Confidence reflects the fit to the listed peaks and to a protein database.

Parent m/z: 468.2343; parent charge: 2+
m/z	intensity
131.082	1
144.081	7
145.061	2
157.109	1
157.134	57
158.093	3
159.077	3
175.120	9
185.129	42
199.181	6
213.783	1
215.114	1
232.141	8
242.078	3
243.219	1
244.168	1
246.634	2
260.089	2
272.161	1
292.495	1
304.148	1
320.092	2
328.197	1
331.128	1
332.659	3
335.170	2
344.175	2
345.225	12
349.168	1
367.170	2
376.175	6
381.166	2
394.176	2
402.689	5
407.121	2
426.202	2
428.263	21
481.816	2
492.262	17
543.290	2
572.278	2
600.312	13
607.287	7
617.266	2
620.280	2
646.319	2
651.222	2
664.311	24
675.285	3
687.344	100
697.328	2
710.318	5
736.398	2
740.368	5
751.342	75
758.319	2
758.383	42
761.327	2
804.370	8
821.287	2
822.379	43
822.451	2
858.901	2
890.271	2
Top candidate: IASGDM(ox)LGR (confident, 99%)
Theoretical neutral mass: 934.4542 Da
Mass error: -0.2 ppm
Cleavages seen: 8 of 8
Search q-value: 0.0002
Protein match: Malate dehydrogenase (mdh, A0A2K8U6U5)
Interpreted peaks: y1 (175.12), y2 (232.14), y3 (345.23), y4 (492.26), y4(2+) (246.63), y5 (607.29), y5(2+) (304.15), y6 (664.31), y6(2+) (332.66), y7 (751.34), y7(2+) (376.18), y8 (822.38), b2 (185.13), b3 (272.16), y1-H2O (157.11), y1-NH3 (158.09), y2-NH3 (215.11), y3-NH3 (328.20), y4-CH4SO (428.26), y5-CH4SO (543.29), y6-CH4SO (600.31), y7-CH4SO (687.34), y7-CH4SO(2+) (344.18), y7-H2O(2+) (367.17), y8-CH4SO (758.38), y8-H2O (804.37), y8-H2O(2+) (402.69), b5-H2O (426.20), a2 (157.13), a3 (244.17), int(AS-CO) (131.08), int(SG) (145.06), int(AS) (159.08), int(SGD-H2O) (242.08), int(SGD) (260.09), int(GDM(ox)) (320.09), int(ASGD) (331.13), int(SGDM(ox)) (407.12)

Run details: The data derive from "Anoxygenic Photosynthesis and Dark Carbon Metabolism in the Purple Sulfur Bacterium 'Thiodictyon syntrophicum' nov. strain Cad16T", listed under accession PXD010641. Species of origin: Candidatus Thiodictyon syntrophicum str. Cad16. Sample details: strain: Cad16T; genome: GCA_002813775.1; material: cells from in situ dialysis bag culture; medium: autotrophic Pfennig's medium II; setting: Lake Cadagno chemocline, in situ. Digestion enzyme: trypsin. Precursors were fragmented using HCD; instrument: Q Exactive.